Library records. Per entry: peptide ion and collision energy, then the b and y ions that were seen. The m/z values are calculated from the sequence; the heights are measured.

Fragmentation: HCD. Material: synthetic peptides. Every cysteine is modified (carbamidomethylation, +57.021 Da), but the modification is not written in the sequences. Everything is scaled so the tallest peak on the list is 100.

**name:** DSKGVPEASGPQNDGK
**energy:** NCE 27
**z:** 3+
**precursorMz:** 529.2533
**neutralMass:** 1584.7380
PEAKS
147.113: 21% = y1+;
204.134: 22% = y2+;
292.656: 23% = b6++;
329.661: 99% = y6++;
357.177: 21% = b7++;
358.172: 55% = y7++;
392.695: 30% = b8++;
401.688: 57% = y8++;
433.204: 10% = y4+;
436.211: 14% = b9++;
437.207: 11% = y9++;
487.251: 98% = b5+;
584.304: 11% = b6+;
658.315: 100% = y6+;
713.346: 76% = b7+;
715.337: 73% = y7+;
784.384: 36% = b8+;
802.369: 68% = y8+;
873.406: 24% = y9+
END

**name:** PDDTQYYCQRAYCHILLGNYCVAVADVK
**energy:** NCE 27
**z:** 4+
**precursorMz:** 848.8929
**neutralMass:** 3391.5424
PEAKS
147.113: 27% = y1+;
213.087: 42% = b2+;
246.181: 79% = y2+;
328.114: 34% = b3+;
361.208: 16% = y3+;
429.162: 12% = b4+;
431.229: 11% = y8++;
432.245: 43% = y4+;
512.760: 6% = y9++;
531.314: 31% = y5+;
557.220: 18% = b5+;
602.351: 83% = y6+;
620.247: 100% = b14+++;
654.834: 9% = y12++;
657.942: 99% = b15+++;
695.637: 78% = b16+++;
701.419: 53% = y7+;
711.376: 13% = y13++;
720.284: 12% = b6+;
733.331: 45% = b17+++;
752.338: 16% = b18+++;
790.353: 33% = b19+++;
929.867: 89% = b14++;
986.409: 27% = b15++;
1024.513: 27% = y9+;
1042.951: 24% = b16++;
1099.171: 14% = y27+++;
1099.493: 44% = b17++;
1138.556: 23% = y10+;
1185.026: 22% = b19++;
1195.578: 82% = y11+;
1266.557: 14% = b20++;
1308.662: 37% = y12+;
1421.746: 29% = y13+
END

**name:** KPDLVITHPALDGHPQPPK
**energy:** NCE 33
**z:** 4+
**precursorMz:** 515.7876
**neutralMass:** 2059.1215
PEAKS
147.113: 32% = y1+;
171.113: 10% = y3++;
226.155: 13% = b2+;
244.166: 20% = y2+;
283.668: 35% = y5++;
341.218: 100% = y3+;
352.198: 6% = y6++;
380.709: 14% = y7++;
386.208: 33% = y11+++;
431.895: 5% = y12+++;
438.222: 4% = y8++;
452.766: 9% = b8++;
453.254: 5% = b13+++;
454.266: 5% = b4+;
494.764: 12% = y9++;
498.940: 7% = b14+++;
530.283: 11% = y10++;
531.291: 11% = b15+++;
536.295: 6% = y15+++;
553.334: 12% = b5+;
566.330: 36% = y5+;
573.977: 36% = b16+++;
578.809: 56% = y11++;
644.683: 21% = y18+++;
647.339: 12% = y12++;
650.867: 15% = b12++;
679.377: 16% = b13++;
697.862: 9% = y13++;
703.389: 6% = y6+;
747.907: 8% = b14++;
754.404: 11% = y14++;
760.410: 6% = y7+;
767.466: 17% = b7+;
803.939: 11% = y15++;
875.437: 9% = y8+;
904.525: 8% = b8+;
917.994: 6% = y17++;
988.521: 7% = y9+;
1156.611: 10% = y11+
END

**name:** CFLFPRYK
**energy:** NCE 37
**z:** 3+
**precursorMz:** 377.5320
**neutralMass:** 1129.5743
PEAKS
147.113: 21% = y1+;
282.169: 18% = y4++;
308.106: 4% = b2+;
310.176: 8% = y2+;
355.703: 6% = y5++;
466.277: 10% = y3+;
563.330: 100% = y4+;
710.398: 29% = y5+;
823.482: 8% = y6+
END

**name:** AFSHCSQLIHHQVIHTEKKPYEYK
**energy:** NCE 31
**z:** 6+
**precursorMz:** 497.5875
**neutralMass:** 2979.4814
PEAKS
147.113: 47% = y1+;
219.113: 26% = b2+;
220.113: 7% = y3++;
310.176: 92% = y2+;
350.171: 77% = y5++;
395.877: 16% = y9+++;
414.219: 11% = y6++;
439.219: 13% = y3+;
443.204: 7% = b4+;
478.266: 26% = y7++;
479.258: 14% = y11+++;
593.311: 65% = y9++;
600.653: 80% = y14+++;
602.282: 29% = y4+;
646.339: 100% = y15+++;
661.841: 58% = y10++;
684.034: 28% = y16+++;
699.335: 90% = y5+;
718.383: 15% = y11++;
718.694: 26% = b18+++;
721.729: 28% = y17+++;
793.425: 12% = y19+++;
827.430: 22% = y6+;
900.476: 19% = y14++
END

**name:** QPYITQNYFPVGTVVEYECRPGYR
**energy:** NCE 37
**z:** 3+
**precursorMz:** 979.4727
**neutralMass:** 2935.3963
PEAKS
175.119: 36% = y1+;
226.119: 14% = b2+;
389.182: 15% = b3+;
404.698: 14% = y6++;
492.257: 62% = y4+;
550.751: 10% = y8++;
714.340: 11% = y11++;
793.375: 23% = y13++;
808.388: 16% = y6+;
842.909: 8% = y14++;
845.415: 7% = b7+;
891.436: 100% = y15++;
964.970: 53% = y16++;
1046.501: 35% = y17++;
1100.494: 17% = y8+;
1103.523: 44% = y18++;
1167.552: 14% = y19++;
1218.076: 47% = y20++;
1274.618: 8% = y21++;
1328.605: 6% = y10+;
1356.150: 11% = y22++;
1781.864: 14% = y15+
END

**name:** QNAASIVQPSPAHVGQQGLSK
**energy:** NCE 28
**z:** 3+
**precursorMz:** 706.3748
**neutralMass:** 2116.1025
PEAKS
147.113: 18% = y1+;
234.145: 12% = y2+;
243.109: 24% = b2+;
314.146: 14% = b3+;
385.183: 10% = b4+;
561.307: 23% = y11++;
585.299: 9% = b6+;
604.823: 7% = y12++;
653.349: 100% = y13++;
717.378: 33% = y14++;
717.389: 33% = y7+;
766.913: 53% = y15++;
793.408: 5% = b16++;
816.457: 6% = y8+;
823.455: 30% = y16++;
866.971: 50% = y17++;
902.489: 33% = y18++;
938.008: 27% = y19++;
1121.606: 16% = y11+;
1305.691: 31% = y13+
END

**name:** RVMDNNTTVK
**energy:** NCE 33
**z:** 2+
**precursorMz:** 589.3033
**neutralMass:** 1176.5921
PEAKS
147.113: 100% = y1+;
246.181: 49% = y2+;
502.244: 22% = b4+;
730.330: 31% = b6+;
831.378: 26% = b7+;
932.425: 71% = b8+;
1031.494: 31% = b9+
END

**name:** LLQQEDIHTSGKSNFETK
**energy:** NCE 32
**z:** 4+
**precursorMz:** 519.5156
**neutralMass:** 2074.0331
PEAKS
147.113: 53% = y1+;
227.175: 76% = b2+;
248.160: 100% = y2+;
355.234: 13% = b3+;
377.203: 7% = y3+;
412.539: 19% = y11+++;
427.224: 6% = y7++;
450.233: 35% = y12+++;
450.905: 6% = b12+++;
455.735: 9% = y8++;
488.576: 14% = y13+++;
489.256: 6% = b8++;
499.251: 22% = y9++;
524.271: 13% = y4+;
531.590: 20% = y14+++;
549.775: 65% = y10++;
574.276: 11% = y15+++;
616.962: 8% = y16+++;
618.304: 71% = y11++;
638.314: 15% = y5+;
643.650: 8% = b17+++;
674.846: 44% = y12++;
675.854: 14% = b12++;
725.346: 46% = y6+;
727.362: 10% = b6+;
732.360: 40% = y13++;
796.881: 59% = y14++;
860.910: 41% = y15++;
910.463: 17% = y8+;
997.495: 29% = y9+;
1098.543: 26% = y10+
END

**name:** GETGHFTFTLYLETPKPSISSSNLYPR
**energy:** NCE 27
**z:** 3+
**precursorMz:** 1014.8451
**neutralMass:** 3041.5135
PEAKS
175.119: 4% = y1+;
272.172: 12% = y2+;
345.140: 3% = b4+;
435.235: 7% = y3+;
482.199: 45% = b5+;
546.261: 5% = b10++;
548.319: 4% = y4+;
610.817: 19% = y11++;
627.793: 12% = b11++;
629.268: 40% = b6+;
674.865: 5% = y12++;
684.335: 4% = b12++;
723.391: 52% = y13++;
730.315: 17% = b7+;
748.856: 8% = b13++;
773.915: 30% = y14++;
799.380: 4% = b14++;
838.436: 7% = y15++;
877.384: 8% = b8+;
894.978: 10% = y16++;
923.458: 14% = y8+;
976.510: 7% = y17++;
978.432: 6% = b9+;
1033.052: 9% = y18++;
1036.542: 3% = y9+;
1083.576: 14% = y19++;
1091.516: 17% = b10+;
1157.110: 22% = y20++;
1207.634: 61% = y21++;
1220.627: 100% = y11+;
1254.579: 21% = b11+;
1281.168: 72% = y22++;
1348.722: 5% = y12+;
1349.697: 12% = y23++;
1367.663: 9% = b12+;
1378.208: 4% = y24++;
1445.775: 44% = y13+;
1496.706: 19% = b13+;
1546.822: 10% = y14+;
1597.753: 19% = b14+;
1675.865: 9% = y15+;
1788.949: 4% = y16+
END

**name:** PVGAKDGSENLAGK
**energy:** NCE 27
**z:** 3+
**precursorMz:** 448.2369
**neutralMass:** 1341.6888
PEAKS
147.113: 4% = y1+;
197.128: 13% = b2+;
204.134: 11% = y2+;
227.145: 1% = b5++;
251.653: 1% = y5++;
254.150: 1% = b3+;
275.171: 8% = y3+;
284.658: 2% = b6++;
313.169: 1% = b7++;
325.187: 2% = b4+;
356.685: 1% = b8++;
388.255: 3% = y4+;
421.206: 1% = b9++;
445.714: 1% = y9++;
453.282: 1% = b5+;
478.228: 4% = b10++;
502.298: 5% = y5+;
509.762: 13% = y10++;
534.770: 3% = b11++;
545.280: 4% = y11++;
568.309: 1% = b6+;
570.288: 1% = b12++;
573.791: 100% = y12++;
598.799: 1% = b13++;
623.325: 57% = y13++;
625.330: 1% = b7+;
631.341: 4% = y6+;
712.362: 1% = b8+;
718.373: 2% = y7+;
775.394: 9% = y8+;
841.405: 1% = b9+;
890.421: 14% = y9+;
955.448: 2% = b10+;
1018.516: 2% = y10+;
1068.532: 1% = b11+
END